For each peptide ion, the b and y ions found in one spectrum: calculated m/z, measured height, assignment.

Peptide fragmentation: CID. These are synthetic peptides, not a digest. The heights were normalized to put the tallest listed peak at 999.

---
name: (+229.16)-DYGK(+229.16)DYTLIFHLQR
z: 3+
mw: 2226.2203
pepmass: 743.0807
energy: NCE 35
ms2:
- [345.197, 80, "b1"]
- [416.262, 10, "y3"]
- [461.774, 30, "b4^2"]
- [508.260, 20, "b2"]
- [514.306, 100, "y8^2"]
- [519.287, 819, "b5^2"]
- [553.320, 50, "y4"]
- [565.282, 20, "b3"]
- [595.838, 40, "y9^2"]
- [600.819, 100, "b6^2"]
- [651.343, 80, "b7^2"]
- [653.351, 20, "y10^2"]
- [700.389, 150, "y5"]
- [707.885, 999, "b8^2"]
- [764.427, 200, "b9^2"]
- [813.473, 70, "y6"]
- [831.980, 50, "y11^2"]
- [837.961, 90, "b10^2"]
- [860.491, 60, "y12^2"]
- [906.490, 150, "b11^2"]
- [926.557, 70, "y7"]
- [942.022, 230, "y13^2"]
- [963.032, 30, "b12^2"]
- [1027.605, 220, "y8"]
- [1037.567, 569, "b5"]
- [1190.668, 210, "y9"]
- [1305.695, 10, "y10"]

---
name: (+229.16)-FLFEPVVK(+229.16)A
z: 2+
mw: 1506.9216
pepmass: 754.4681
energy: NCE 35
ms2:
- [377.239, 400, "b1"]
- [447.313, 240, "y2"]
- [490.323, 480, "b2"]
- [546.381, 200, "y3"]
- [637.391, 460, "b3"]
- [645.450, 50, "y4"]
- [709.944, 759, "b8^2"]
- [742.502, 999, "y5"]
- [766.434, 859, "b4"]
- [863.486, 50, "b5"]
- [871.545, 320, "y6"]
- [962.555, 140, "b6"]
- [1018.613, 480, "y7"]
- [1061.623, 150, "b7"]
- [1131.698, 320, "y8"]

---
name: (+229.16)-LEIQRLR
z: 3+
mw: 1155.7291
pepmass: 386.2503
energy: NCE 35
ms2:
- [175.119, 130, "y1"]
- [222.656, 10, "y3^2"]
- [286.685, 20, "y4^2"]
- [288.203, 90, "y2"]
- [343.254, 999, "b1"]
- [407.748, 40, "y6^2"]
- [435.274, 380, "b5^2"]
- [444.304, 100, "y3"]
- [472.297, 609, "b2"]
- [491.816, 120, "b6^2"]
- [572.363, 20, "y4"]
- [585.381, 100, "b3"]
- [713.440, 20, "b4"]

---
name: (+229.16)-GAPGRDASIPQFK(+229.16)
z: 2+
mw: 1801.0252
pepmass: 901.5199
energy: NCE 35
ms2:
- [287.192, 20, "b1"]
- [358.229, 60, "b2"]
- [376.276, 120, "y1"]
- [512.303, 10, "b4"]
- [523.344, 140, "y2"]
- [576.322, 10, "b10^2"]
- [640.351, 70, "b11^2"]
- [651.403, 30, "y3"]
- [668.404, 60, "b5"]
- [713.886, 70, "b12^2"]
- [722.909, 210, "y11^2"]
- [748.456, 999, "y4"]
- [758.428, 40, "y12^2"]
- [783.431, 330, "b6"]
- [854.468, 40, "b7"]
- [861.540, 60, "y5"]
- [941.500, 90, "b8"]
- [948.572, 50, "y6"]
- [1019.609, 360, "y7"]
- [1054.584, 460, "b9"]
- [1134.636, 60, "y8"]
- [1151.637, 10, "b10"]
- [1279.696, 70, "b11"]
- [1426.764, 90, "b12"]
- [1444.811, 130, "y11"]
- [1515.848, 10, "y12"]